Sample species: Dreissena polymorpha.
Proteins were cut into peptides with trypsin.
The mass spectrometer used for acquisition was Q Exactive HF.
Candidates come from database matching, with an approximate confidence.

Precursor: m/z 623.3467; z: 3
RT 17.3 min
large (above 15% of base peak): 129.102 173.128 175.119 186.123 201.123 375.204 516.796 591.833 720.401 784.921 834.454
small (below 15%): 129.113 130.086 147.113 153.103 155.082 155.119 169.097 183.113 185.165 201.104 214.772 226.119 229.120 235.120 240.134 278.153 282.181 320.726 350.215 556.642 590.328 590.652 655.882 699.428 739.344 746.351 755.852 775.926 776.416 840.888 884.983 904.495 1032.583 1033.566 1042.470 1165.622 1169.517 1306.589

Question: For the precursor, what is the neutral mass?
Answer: Mass (neutral) 1867.018 Da, computed as (m/z − 1.00728) × 3.

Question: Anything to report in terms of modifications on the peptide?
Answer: No, there is none to report.

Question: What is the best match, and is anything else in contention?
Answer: VTVEEKPKEEPVATRR
Est. probability: 99%
Could also be: n/a

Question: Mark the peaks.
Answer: [(591.83, "y10^2+"), (173.13, "a2"), (784.92, "y13^2+"), (175.12, "y1"), (201.12, "b2"), (834.45, "y14^2+"), (720.40, "y12^2+"), (350.22, "y6^2+"), (655.88, "y11^2+"), (183.11, "b2-18"), (884.98, "y15^2+"), (229.12, "VE internal"), (282.18, "b3-18"), (775.93, "y13-18^2+"), (129.11, "immonium R"), (699.43, "y6"), (776.42, "y13-17^2+"), (556.64, "y14^3+"), (1165.62, "y10-17")]